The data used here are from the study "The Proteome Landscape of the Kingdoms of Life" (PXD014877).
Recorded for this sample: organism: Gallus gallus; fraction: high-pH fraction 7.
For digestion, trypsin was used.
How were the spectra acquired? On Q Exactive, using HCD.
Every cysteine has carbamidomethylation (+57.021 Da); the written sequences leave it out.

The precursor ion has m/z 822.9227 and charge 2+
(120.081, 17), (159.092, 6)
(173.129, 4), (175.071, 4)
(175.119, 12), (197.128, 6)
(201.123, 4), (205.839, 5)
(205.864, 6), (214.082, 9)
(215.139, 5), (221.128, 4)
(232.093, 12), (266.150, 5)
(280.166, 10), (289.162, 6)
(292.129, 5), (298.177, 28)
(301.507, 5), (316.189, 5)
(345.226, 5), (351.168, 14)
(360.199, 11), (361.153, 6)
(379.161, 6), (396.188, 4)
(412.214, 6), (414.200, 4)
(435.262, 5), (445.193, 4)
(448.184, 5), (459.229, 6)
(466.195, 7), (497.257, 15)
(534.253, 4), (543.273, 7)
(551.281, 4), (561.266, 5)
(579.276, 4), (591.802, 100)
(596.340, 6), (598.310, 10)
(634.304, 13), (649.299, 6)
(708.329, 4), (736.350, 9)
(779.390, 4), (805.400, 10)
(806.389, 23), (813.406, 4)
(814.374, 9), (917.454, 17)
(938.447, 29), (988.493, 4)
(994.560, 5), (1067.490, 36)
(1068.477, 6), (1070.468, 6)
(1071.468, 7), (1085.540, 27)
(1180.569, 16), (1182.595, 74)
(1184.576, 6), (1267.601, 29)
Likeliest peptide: ITTFPPAPVTCDAVR
Match confidence: 99%
Modified residues: only the fixed ones | Molecular formula: C73H117N19O22S | Theoretical neutral mass: 1643.8341 Da | Error: -2.0 ppm | Observed mass: 1643.831 Da | Stretches of unproven order: I1-T2, P8-D12, A13-V14
Annotated peaks:
(120.081, 17) = immonium F, (159.092, 6) = ?
(173.129, 4) = VT-CO internal, (175.071, 4) = ?
(175.119, 12) = y1, (197.128, 6) = b2-H2O
(201.123, 4) = VT internal, (205.839, 5) = ?
(205.864, 6) = ?, (214.082, 9) = ?
(215.139, 5) = b2, (221.128, 4) = ?
(232.093, 12) = ?, (266.150, 5) = PPA internal
(280.166, 10) = ?, (289.162, 6) = ?
(292.129, 5) = ?, (298.177, 28) = b3-H2O
(301.507, 5) = ?, (316.189, 5) = b3
(345.226, 5) = y3, (351.168, 14) = ?
(360.199, 11) = ?, (361.153, 6) = VTC internal
(379.161, 6) = ?, (396.188, 4) = ?
(412.214, 6) = ?, (414.200, 4) = ?
(435.262, 5) = ?, (445.193, 4) = ?
(448.184, 5) = ?, (459.229, 6) = y8²⁺
(466.195, 7) = ?, (497.257, 15) = ?
(534.253, 4) = ?, (543.273, 7) = y10²⁺
(551.281, 4) = ?, (561.266, 5) = ?
(579.276, 4) = ?, (591.802, 100) = y11²⁺
(596.340, 6) = ?, (598.310, 10) = ?
(634.304, 13) = ?, (649.299, 6) = ?
(708.329, 4) = ?, (736.350, 9) = ?
(779.390, 4) = ?, (805.400, 10) = ?
(806.389, 23) = ?, (813.406, 4) = ?
(814.374, 9) = ?, (917.454, 17) = y8
(938.447, 29) = ?, (988.493, 4) = y9
(994.560, 5) = ?, (1067.490, 36) = ?
(1068.477, 6) = ?, (1070.468, 6) = ?
(1071.468, 7) = ?, (1085.540, 27) = y10
(1180.569, 16) = ?, (1182.595, 74) = y11
(1184.576, 6) = ?, (1267.601, 29) = ?